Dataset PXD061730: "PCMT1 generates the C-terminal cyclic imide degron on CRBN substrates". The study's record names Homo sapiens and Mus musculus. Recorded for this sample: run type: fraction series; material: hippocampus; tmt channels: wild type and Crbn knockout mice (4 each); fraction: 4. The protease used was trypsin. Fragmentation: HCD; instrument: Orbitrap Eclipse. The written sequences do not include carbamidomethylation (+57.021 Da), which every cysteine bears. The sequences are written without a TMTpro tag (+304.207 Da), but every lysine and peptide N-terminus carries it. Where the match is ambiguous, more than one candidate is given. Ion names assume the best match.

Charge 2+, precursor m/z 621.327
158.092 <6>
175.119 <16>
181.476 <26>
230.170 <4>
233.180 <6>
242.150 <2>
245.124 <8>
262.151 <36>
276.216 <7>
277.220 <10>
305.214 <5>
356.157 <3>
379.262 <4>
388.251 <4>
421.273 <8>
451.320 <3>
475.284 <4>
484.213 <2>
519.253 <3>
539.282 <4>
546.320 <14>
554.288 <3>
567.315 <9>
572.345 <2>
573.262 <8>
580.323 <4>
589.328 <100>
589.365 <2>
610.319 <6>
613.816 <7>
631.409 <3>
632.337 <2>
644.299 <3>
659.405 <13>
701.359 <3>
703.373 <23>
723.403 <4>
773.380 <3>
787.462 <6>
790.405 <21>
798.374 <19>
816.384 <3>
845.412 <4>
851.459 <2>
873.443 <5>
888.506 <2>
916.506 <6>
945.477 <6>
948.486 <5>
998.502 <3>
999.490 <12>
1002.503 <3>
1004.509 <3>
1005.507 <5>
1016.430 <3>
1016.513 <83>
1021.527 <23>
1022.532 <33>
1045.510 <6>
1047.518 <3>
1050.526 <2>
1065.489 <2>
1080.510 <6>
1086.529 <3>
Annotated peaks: 175.119 [y1] | 262.151 [y2] | 519.253 [y4] | 632.337 [y5] | 703.373 [y6] | 790.405 [y7] | 539.282 [b2] | 610.319 [b3] | 723.403 [b4] | 851.459 [b5] | 158.092 [y1-NH3] | 245.124 [y2-NH3] | 773.380 [y7-NH3] | 475.284 [b2-CH4SO] | 546.320 [b3-CH4SO] | 659.405 [b4-CH4SO] | 787.462 [b5-CH4SO] | 916.506 [b6-CH4SO] | 589.328 [precursor-CH4SO 2+] | 305.214 [intact tag]
Call: M[+15.9949]SALQESR
Assignment confidence: secure, 99%
Chemical formula: C44[13C]7H89N13[15N]2O18S
Calculated monoisotopic mass: 1240.6406 Da
Cleavages seen: 7 of 7
Measured neutral mass: 1240.639 Da
Residues the ladder does not order: none